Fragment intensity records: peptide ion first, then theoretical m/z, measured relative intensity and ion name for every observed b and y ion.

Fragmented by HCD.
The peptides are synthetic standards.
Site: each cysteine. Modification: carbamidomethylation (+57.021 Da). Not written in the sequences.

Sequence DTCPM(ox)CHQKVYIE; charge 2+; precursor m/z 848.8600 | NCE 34
• 148.060 57 [y1+]
• 217.082 83 [b2+]
• 261.145 100 [y2+]
• 377.113 49 [b3+]
• 424.208 25 [y3+]
• 474.165 11 [b4+]
• 587.726 8 [b9++]
• 637.260 83 [b10++]
• 651.371 18 [y5+]
• 660.807 31 [y10++]
• 718.791 36 [b11++]
• 740.823 8 [y11++]
• 775.333 17 [b12++]
• 916.489 12 [y7+]
• 1046.349 24 [b8+]
• 1076.519 11 [y8+]
• 1320.608 23 [y10+]

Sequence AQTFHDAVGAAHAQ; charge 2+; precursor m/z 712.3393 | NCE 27
• 147.076 4 [y1+]
• 200.103 23 [b2+]
• 218.114 4 [y2+]
• 301.151 16 [b3+]
• 355.172 29 [y3+]
• 426.210 10 [y4+]
• 448.219 2 [b4+]
• 464.220 2 [b9++]
• 488.733 12 [y10++]
• 497.247 3 [y5+]
• 499.738 4 [b10++]
• 535.257 3 [b11++]
• 554.268 21 [y6+]
• 562.268 9 [y11++]
• 585.278 11 [b5+]
• 603.786 100 [b12++]
• 612.791 21 [y12++]
• 639.305 77 [b13++]
• 653.337 8 [y7+]
• 676.821 3 [y13++]
• 700.305 14 [b6+]
• 724.374 11 [y8+]
• 771.342 12 [b7+]
• 839.401 19 [y9+]
• 870.410 25 [b8+]
• 927.432 6 [b9+]
• 976.460 24 [y10+]
• 998.469 18 [b10+]
• 1069.506 57 [b11+]
• 1123.528 9 [y11+]
• 1206.565 4 [b12+]
• 1224.576 11 [y12+]

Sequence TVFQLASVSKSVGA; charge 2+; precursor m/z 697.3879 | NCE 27
• 147.076 30 [y2+]
• 201.123 76 [b2+]
• 246.145 9 [y3+]
• 333.177 6 [y4+]
• 348.192 24 [b3+]
• 461.272 27 [y5+]
• 476.250 34 [b4+]
• 523.796 6 [y11++]
• 531.303 6 [b10++]
• 548.304 56 [y6+]
• 574.819 15 [b11++]
• 589.334 34 [b5+]
• 597.330 21 [y12++]
• 647.372 27 [y7+]
• 652.864 5 [b13++]
• 660.372 17 [b6+]
• 734.404 68 [y8+]
• 747.404 6 [b7+]
• 805.441 100 [y9+]
• 846.472 3 [b8+]
• 918.525 58 [y10+]
• 933.504 4 [b9+]
• 1046.584 16 [y11+]
• 1148.631 25 [b11+]
• 1193.652 25 [y12+]
• 1247.699 7 [b12+]

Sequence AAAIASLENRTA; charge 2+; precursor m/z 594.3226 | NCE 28
• 143.081 14 [b2+]
• 191.103 4 [y2+]
• 214.119 63 [b3+]
• 327.203 35 [b4+]
• 347.204 4 [y3+]
• 352.190 1 [y6++]
• 395.706 1 [y7++]
• 398.240 15 [b5+]
• 431.225 3 [y8++]
• 461.247 14 [y4+]
• 485.272 5 [b6+]
• 487.767 7 [y9++]
• 499.275 2 [b10++]
• 523.285 4 [y10++]
• 549.799 2 [b11++]
• 558.804 1 [y11++]
• 590.289 32 [y5+]
• 598.356 2 [b7+]
• 703.373 19 [y6+]
• 727.398 1 [b8+]
• 790.405 70 [y7+]
• 841.441 1 [b9+]
• 861.442 100 [y8+]
• 974.527 14 [y9+]
• 997.543 3 [b10+]
• 1045.564 8 [y10+]
• 1116.601 1 [y11+]

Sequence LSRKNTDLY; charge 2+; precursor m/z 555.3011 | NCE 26
• 182.081 13 [y1+]
• 201.123 5 [b2+]
• 295.165 14 [y2+]
• 300.185 1 [b5++]
• 350.709 4 [b6++]
• 357.224 2 [b3+]
• 408.222 40 [b7++]
• 410.192 1 [y3+]
• 455.243 1 [y7++]
• 464.764 100 [b8++]
• 485.319 3 [b4+]
• 498.759 3 [y8++]
• 511.240 1 [y4+]
• 599.362 4 [b5+]
• 625.283 1 [y5+]
• 700.410 5 [b6+]
• 753.378 1 [y6+]
• 815.437 25 [b7+]
• 909.479 1 [y7+]
• 928.521 6 [b8+]
• 996.511 1 [y8+]

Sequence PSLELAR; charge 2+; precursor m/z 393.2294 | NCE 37
• 175.119 63 [y1+]
• 185.092 21 [b2+]
• 246.156 9 [y2+]
• 298.176 2 [b3+]
• 359.240 33 [y3+]
• 427.219 1 [b4+]
• 488.283 28 [y4+]
• 540.303 1 [b5+]
• 601.367 37 [y5+]
• 611.340 1 [b6+]
• 688.399 100 [y6+]

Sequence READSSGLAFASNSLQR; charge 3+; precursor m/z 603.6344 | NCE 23
• 175.119 12 [y1+]
• 286.151 1 [b2+]
• 303.178 11 [y2+]
• 352.154 3 [b7++]
• 352.688 3 [y6++]
• 388.206 7 [y7++]
• 408.696 31 [b8++]
• 416.262 9 [y3+]
• 444.215 63 [b9++]
• 461.741 26 [y8++]
• 472.215 3 [b4+]
• 497.259 8 [y9++]
• 503.294 15 [y4+]
• 517.749 44 [b10++]
• 553.267 32 [b11++]
• 596.783 6 [b12++]
• 617.337 24 [y5+]
• 646.279 3 [b6+]
• 653.805 1 [b13++]
• 697.321 10 [b14++]
• 703.301 47 [b7+]
• 704.369 84 [y6+]
• 753.863 1 [b15++]
• 775.406 72 [y7+]
• 816.385 51 [b8+]
• 817.892 1 [b16++]
• 887.422 100 [b9+]
• 922.474 48 [y8+]
• 993.511 16 [y9+]
• 1034.490 13 [b10+]
• 1105.527 3 [b11+]

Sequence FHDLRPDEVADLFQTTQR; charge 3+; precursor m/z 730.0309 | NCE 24
• 175.119 12 [y1+]
• 285.135 32 [b2+]
• 303.178 5 [y2+]
• 317.169 5 [y5++]
• 390.704 13 [y6++]
• 400.162 5 [b3+]
• 404.225 9 [y3+]
• 441.217 6 [b7++]
• 447.246 3 [y7++]
• 505.273 37 [y4+]
• 505.738 9 [b8++]
• 555.272 30 [b9++]
• 590.791 25 [b10++]
• 633.331 51 [y5+]
• 648.304 100 [b11++]
• 669.347 4 [b5+]
• 704.846 71 [b12++]
• 760.373 5 [y13++]
• 778.381 20 [b13++]
• 780.400 55 [y6+]
• 842.410 18 [b14++]
• 881.426 4 [b7+]
• 892.934 8 [b15++]
• 893.484 11 [y7+]
• 894.966 9 [y15++]
• 943.458 5 [b16++]
• 952.479 69 [y16++]
• 1007.487 4 [b17++]
• 1008.511 19 [y8+]
• 1079.548 12 [y9+]
• 1109.537 6 [b9+]
• 1180.575 5 [b10+]
• 1295.601 11 [b11+]
• 1307.659 3 [y11+]
• 1408.686 4 [b12+]
• 1555.754 4 [b13+]

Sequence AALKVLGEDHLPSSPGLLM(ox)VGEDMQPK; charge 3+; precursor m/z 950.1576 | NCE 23
• 244.166 53 [y2+]
• 384.261 12 [b4+]
• 483.329 25 [b5+]
• 503.265 19 [y4+]
• 517.785 44 [b10++]
• 574.327 69 [b11++]
• 596.413 25 [b6+]
• 666.370 16 [b13++]
• 709.886 33 [b14++]
• 715.855 57 [y13++]
• 759.371 9 [y14++]
• 804.356 37 [y7+]
• 843.465 23 [b17++]
• 851.413 100 [y16++]
• 900.007 38 [b18++]
• 903.424 25 [y8+]
• 907.955 20 [y17++]
• 973.524 24 [b19++]
• 976.484 12 [y18++]
• 1023.059 16 [b20++]
• 1050.459 24 [y9+]
• 1098.519 32 [y20++]
• 1127.030 14 [y21++]
• 1147.647 56 [b11+]
• 1163.543 14 [y10+]
• 1183.572 45 [y22++]
• 1233.106 15 [y23++]
• 1303.154 19 [b25++]
• 1418.764 16 [b14+]
• 1430.702 19 [y13+]
• 1701.819 11 [y16+]

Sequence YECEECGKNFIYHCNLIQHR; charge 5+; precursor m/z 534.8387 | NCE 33
• 156.593 3 [y2++]
• 175.119 42 [y1+]
• 220.622 2 [y3++]
• 277.164 3 [y4++]
• 293.113 32 [b2+]
• 312.178 32 [y2+]
• 333.706 2 [y5++]
• 359.851 3 [y8+++]
• 414.205 4 [y9+++]
• 440.236 100 [y3+]
• 453.144 5 [b3+]
• 470.743 9 [y7++]
• 500.922 1 [y11+++]
• 539.272 37 [y8++]
• 553.320 28 [y4+]
• 581.635 2 [y13+++]
• 582.186 1 [b4+]
• 585.713 2 [b9++]
• 600.642 2 [y14+++]
• 620.804 22 [y9++]
• 653.986 12 [y15+++]
• 659.247 1 [b10++]
• 666.405 6 [y5+]
• 668.927 4 [b15+++]
• 677.346 10 [y10++]
• 697.000 6 [y16+++]
• 711.229 1 [b5+]
• 740.014 6 [y17+++]
• 750.880 7 [y11++]
• 780.448 11 [y6+]
• 793.358 2 [y18+++]
• 807.902 9 [y12++]
• 871.949 1 [y13++]
• 900.460 3 [y14++]
• 940.478 16 [y7+]
• 980.475 1 [y15++]
• 1002.887 2 [b15++]
• 1077.537 4 [y8+]
• 1240.600 2 [y9+]

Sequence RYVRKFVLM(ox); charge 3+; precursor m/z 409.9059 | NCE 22
• 166.053 34 [y1+]
• 279.137 6 [y2+]
• 288.174 1 [b4++]
• 352.222 1 [b5++]
• 405.239 2 [y6++]
• 425.756 3 [b6++]
• 475.290 21 [b7++]
• 531.832 100 [b8++]
• 653.369 1 [y5+]